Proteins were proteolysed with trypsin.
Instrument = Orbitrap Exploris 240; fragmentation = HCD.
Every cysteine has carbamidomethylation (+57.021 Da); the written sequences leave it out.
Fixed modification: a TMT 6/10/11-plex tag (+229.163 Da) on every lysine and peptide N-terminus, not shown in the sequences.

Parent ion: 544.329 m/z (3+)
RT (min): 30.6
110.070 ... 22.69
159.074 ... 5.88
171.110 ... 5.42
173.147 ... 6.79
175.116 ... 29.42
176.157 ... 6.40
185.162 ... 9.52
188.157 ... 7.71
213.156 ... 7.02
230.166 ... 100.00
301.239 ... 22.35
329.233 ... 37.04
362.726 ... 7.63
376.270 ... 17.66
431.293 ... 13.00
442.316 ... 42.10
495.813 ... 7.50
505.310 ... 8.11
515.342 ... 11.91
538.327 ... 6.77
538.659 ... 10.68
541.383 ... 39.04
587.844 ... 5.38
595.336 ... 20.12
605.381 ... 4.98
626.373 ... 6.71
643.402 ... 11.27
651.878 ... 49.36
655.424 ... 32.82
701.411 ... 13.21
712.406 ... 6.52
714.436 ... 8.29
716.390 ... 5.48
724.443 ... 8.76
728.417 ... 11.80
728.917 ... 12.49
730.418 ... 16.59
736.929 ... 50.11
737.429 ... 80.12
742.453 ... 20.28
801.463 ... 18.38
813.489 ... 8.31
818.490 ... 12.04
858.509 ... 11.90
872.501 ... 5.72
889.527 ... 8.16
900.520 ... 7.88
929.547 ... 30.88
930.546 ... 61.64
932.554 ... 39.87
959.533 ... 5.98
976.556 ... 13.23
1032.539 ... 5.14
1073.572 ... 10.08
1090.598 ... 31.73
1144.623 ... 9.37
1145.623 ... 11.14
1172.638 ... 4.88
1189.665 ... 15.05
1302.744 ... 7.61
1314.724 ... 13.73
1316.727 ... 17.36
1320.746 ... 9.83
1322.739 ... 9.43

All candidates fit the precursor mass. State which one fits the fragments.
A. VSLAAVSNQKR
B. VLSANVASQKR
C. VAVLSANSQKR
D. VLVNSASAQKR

D.

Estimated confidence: confident
What each peak is: 230.166 [cleaved tag] | 651.878 [y10^2] | 442.316 [b2] | 541.383 [b3] | 329.233 [b1] | 655.424 [b4] | 1090.598 [y8] | 175.116 [y1] | 301.239 [a1] | 742.453 [b5] | 595.336 [y9^2] | 801.463 [y5-NH3] | 1189.665 [y9] | 976.556 [y7] | 818.490 [y5] | 515.342 [y2-NH3] | 643.402 [y3-NH3] | 538.659 [p-NH3^3] | 1073.572 [y8-NH3] | 185.162 [int LV-CO] | 724.443 [b5-H2O] | 813.489 [b6] | 714.436 [y4-NH3] | 889.527 [y6] | 900.520 [b7] | 1302.744 [y10] | 213.156 [int LV] | 538.327 [p-H2O^3] | 959.533 [y7-NH3] | 159.074 [int SA] | 872.501 [y6-NH3] | 1172.638 [y9-NH3]